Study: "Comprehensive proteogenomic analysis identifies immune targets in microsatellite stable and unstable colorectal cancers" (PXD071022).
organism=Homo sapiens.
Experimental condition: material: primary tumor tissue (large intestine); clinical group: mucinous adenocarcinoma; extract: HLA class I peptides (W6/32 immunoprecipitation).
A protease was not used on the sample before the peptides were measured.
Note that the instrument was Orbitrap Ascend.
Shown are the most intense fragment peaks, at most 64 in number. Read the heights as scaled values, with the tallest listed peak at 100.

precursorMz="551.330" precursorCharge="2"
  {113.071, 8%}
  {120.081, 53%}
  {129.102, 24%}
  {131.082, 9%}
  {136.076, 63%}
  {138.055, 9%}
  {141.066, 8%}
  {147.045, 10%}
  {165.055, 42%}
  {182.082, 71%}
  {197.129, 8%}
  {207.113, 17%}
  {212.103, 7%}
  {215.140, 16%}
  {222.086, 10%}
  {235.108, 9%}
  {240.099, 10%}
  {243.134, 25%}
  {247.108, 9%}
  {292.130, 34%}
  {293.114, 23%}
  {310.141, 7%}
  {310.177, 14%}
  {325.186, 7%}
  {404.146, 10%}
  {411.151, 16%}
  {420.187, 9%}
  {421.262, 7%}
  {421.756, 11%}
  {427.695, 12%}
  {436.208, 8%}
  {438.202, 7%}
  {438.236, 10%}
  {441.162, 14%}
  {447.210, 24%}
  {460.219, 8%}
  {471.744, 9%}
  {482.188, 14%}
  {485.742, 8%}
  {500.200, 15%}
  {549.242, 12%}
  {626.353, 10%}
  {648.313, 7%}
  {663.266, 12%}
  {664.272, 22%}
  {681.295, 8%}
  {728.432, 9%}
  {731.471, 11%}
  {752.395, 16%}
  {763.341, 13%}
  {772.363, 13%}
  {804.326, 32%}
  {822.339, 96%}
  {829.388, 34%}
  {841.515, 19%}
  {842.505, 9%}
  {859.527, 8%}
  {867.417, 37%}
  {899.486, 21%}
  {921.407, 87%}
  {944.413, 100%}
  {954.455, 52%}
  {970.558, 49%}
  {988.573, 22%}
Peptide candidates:
1) IEQKTKIEI | 85%
Molecular formula: C49H88N12O16
Monoisotopic mass: 1100.6441 Da
Share of listed intensity explained: 14%
Cleavages seen: 6 of 8
Order not fixed by the main ion series: K4-K6
Explained peaks: a_2+ = 215.140 | b_2+ = 243.134 | b_7++ = 421.262 | y_7-NH3++ = 421.756 | b_6+ = 728.432 | y_6+ = 731.471 | b_7+ = 841.515 | y_7-NH3+ = 842.505 | y_7+ = 859.527 | b_8+ = 970.558 | y_8+ = 988.573
Probably co-isolated: GTDGGRYDVY/2 at m/z 551.74, with y_1+ = 182.082 | y_6+ = 772.363 | b_8+ = 822.339 | y_7+ = 829.388 | b_9+ = 921.407 | y_8+ = 944.413